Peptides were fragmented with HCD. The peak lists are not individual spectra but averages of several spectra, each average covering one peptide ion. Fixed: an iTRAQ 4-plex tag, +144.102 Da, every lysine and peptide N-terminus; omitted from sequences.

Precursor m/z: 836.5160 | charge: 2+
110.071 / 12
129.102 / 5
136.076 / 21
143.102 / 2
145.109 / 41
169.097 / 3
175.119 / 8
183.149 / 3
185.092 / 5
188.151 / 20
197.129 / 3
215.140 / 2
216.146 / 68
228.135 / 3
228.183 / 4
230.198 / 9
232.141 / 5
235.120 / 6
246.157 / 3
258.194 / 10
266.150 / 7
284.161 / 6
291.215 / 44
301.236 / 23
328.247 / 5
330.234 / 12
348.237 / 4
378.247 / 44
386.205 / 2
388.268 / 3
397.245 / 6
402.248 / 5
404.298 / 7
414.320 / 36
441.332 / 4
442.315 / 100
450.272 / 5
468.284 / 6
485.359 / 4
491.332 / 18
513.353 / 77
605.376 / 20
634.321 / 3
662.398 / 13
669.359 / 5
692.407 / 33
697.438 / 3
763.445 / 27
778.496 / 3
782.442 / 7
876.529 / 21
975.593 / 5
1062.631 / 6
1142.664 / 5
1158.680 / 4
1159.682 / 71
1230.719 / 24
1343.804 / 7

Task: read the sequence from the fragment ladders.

The neutral mass of the precursor (m/z 836.5160, 2+) is 1671.017 Da.

y-ion ladder, read starting at the C-terminus, from H2O plus a proton (19.018):
y1 291.215: +272.197 = K(+144.10)
y2 378.247: +87.032 = S
y3 491.332: +113.085 = L/I
y4 605.376: +114.044 = N
y5 692.407: +87.031 = S
y6 763.445: +71.038 = A
y7 876.529: +113.084 = L/I
y8 975.593: +99.064 = V
y9 1062.631: +87.038 = S
y10 1159.682: +97.051 = P
y11 1230.719: +71.037 = A
y12 1343.804: +113.085 = L/I
Between the last y ion and the whole peptide (MH+): 328.22 = a gap, perhaps A + L/I, after taking off the terminal +144.10

From a start of one proton (1.007), the b ions read from the N-terminal end:
b1 216.146: +215.139 = A with the terminal +144.10
b3 442.315: +226.169 = possibly L/I + L/I
b4 513.353: +71.038 = A
b6 697.438: +184.085 = a gap, perhaps P + S

Across the two ladders, b 216.146 to the complement of y 1343.804: 113.08 = L/I

matched_peptide = AIIAPSVLASNISK; calculated_mass = 1671.017 Da. These steps cannot tell L from I.

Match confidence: 99%
Annotation: 145.109 -> intact tag, 169.097 -> int(AP), 185.092 -> int(PS), 188.151 -> a(1), 216.146 -> b(1), 228.135 -> int(NI), 266.150 -> int(PSV-H2O), 284.161 -> int(PSV), 291.215 -> y(1), 301.236 -> a(2), 378.247 -> y(2), 386.205 -> int(LASN), 397.245 -> int(PSVL), 414.320 -> a(3), 442.315 -> b(3), 468.284 -> int(PSVLA), 485.359 -> a(4), 491.332 -> y(3), 513.353 -> b(4), 605.376 -> y(4), 692.407 -> y(5), 697.438 -> b(6), 763.445 -> y(6), 778.496 -> b(7)-H2O, 876.529 -> y(7), 975.593 -> y(8), 1062.631 -> y(9), 1142.664 -> y(10)-NH3, 1159.682 -> y(10), 1230.719 -> y(11), 1343.804 -> y(12)